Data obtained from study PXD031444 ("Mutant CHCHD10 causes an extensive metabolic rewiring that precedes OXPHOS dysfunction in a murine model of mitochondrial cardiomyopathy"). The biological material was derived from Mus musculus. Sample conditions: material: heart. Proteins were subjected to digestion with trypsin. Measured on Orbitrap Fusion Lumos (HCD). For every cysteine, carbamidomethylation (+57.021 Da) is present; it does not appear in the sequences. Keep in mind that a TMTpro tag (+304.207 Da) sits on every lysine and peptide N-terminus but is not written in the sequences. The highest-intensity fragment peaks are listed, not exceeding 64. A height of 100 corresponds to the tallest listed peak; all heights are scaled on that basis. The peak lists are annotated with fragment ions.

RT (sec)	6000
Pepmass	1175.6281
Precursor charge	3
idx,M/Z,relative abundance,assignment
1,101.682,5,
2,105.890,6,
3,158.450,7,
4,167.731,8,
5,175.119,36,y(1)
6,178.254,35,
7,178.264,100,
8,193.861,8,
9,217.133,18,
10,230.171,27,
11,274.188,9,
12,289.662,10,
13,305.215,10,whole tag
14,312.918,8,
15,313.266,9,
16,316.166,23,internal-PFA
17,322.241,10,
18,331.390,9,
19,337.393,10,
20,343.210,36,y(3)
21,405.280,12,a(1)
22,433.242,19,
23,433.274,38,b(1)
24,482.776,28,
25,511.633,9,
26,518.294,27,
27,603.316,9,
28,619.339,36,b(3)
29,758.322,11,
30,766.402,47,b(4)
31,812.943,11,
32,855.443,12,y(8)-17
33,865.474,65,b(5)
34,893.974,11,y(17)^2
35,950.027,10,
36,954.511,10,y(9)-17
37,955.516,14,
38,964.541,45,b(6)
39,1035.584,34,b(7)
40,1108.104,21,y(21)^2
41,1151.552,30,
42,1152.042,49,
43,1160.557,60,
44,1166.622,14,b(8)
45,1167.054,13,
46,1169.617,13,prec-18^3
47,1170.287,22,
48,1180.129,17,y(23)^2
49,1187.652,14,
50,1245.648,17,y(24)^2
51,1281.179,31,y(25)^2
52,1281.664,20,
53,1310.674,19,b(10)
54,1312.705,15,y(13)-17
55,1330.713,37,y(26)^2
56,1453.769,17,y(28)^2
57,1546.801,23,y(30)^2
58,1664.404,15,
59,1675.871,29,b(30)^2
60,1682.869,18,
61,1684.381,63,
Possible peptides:
1. QGEFVVAMGSPFALQN[Deamidated]TITSGIVSSAQRPAR [0.50]
2. QGEFVVAMGSPFALQ[Deamidated]NTITSGIVSSAQRPAR [0.30]
These differ only in where the modification sits.
Protein: Serine protease HTRA2, mitochondrial (Htra2, Q9JIY5)
Position in protein: 253-283
Taxon: Mus musculus